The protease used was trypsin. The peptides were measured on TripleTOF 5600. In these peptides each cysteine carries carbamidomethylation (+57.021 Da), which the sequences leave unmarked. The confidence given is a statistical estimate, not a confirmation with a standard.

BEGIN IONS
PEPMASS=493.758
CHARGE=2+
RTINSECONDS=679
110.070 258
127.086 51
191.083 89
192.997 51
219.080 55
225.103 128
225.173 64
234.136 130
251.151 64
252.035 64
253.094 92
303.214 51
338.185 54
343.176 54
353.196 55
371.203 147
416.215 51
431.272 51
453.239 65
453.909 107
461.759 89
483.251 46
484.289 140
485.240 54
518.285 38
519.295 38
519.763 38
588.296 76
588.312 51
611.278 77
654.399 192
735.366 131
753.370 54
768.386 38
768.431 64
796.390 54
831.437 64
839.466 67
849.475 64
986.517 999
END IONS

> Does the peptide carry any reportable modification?
Yes, it is modified: oxidation on M1.

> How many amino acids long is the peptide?
It contains 9 residues.

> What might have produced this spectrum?
M[Oxidation]ANGLLHSK (0.99)

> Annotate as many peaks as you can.
110.070 = immonium H | 191.083 = a(2) | 219.080 = b(2) | 234.136 = y(4)-NH3++ | 338.185 = int(LHS) | 353.196 = y(3)-H2O | 371.203 = y(3) | 461.759 = p-CH4SO++ | 484.289 = y(4) | 485.240 = p-NH3++ | 654.399 = y(6) | 735.366 = b(7)-H2O | 753.370 = b(7) | 768.431 = y(7) | 839.466 = y(8)

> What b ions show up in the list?
b2 and b7.